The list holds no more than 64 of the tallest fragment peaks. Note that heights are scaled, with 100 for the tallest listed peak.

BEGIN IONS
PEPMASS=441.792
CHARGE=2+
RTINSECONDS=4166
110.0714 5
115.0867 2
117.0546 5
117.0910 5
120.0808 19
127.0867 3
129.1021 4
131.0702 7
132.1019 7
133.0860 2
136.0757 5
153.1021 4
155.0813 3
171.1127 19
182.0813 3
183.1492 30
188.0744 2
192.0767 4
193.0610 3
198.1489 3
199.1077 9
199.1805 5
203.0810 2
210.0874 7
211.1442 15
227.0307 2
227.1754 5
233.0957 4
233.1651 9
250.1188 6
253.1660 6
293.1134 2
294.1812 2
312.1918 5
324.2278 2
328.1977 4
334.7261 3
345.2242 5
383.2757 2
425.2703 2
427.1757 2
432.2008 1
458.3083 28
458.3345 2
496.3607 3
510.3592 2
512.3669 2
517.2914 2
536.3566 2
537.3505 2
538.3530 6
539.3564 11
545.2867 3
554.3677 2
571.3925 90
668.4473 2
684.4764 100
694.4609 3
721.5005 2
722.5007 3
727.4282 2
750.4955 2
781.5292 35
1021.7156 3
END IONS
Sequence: TPLLLRGL [near certain]
Mods: none | Calculated mass: 881.5698 Da | Share of listed intensity explained: 69% | Protein: Cytochrome c oxidase subunit 8A, mitochondrial (COX8A, P10176) | Species: Homo sapiens | Neutral mass: 881.569 Da | Stretches of unproven order: none
Fragment annotation: 132.1019 y1+; 171.1127 a2+; 183.1492 internal PL-CO; 199.1077 b2+; 199.1805 internal LL-CO; 211.1442 internal PL; 227.1754 internal LL; 294.1812 b3-H2O+; 312.1918 b3+; 324.2278 internal PLL; 328.1977 y3-NH3+; 345.2242 y3+; 383.2757 internal LLR; 458.3083 y4+; 496.3607 internal LLLR; 554.3677 y5-NH3+; 571.3925 y5+; 684.4764 y6+; 694.4609 b6+; 781.5292 y7+

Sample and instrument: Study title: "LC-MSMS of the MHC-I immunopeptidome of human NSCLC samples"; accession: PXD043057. Origin (species): Homo sapiens. The sample: material: lung tumor tissue; clinical group: non-small cell lung carcinoma; extract: MHC class I immunoprecipitation (W6/32), eluted peptides. The peptides were measured without protease digestion. The measurements were made on orbitrap.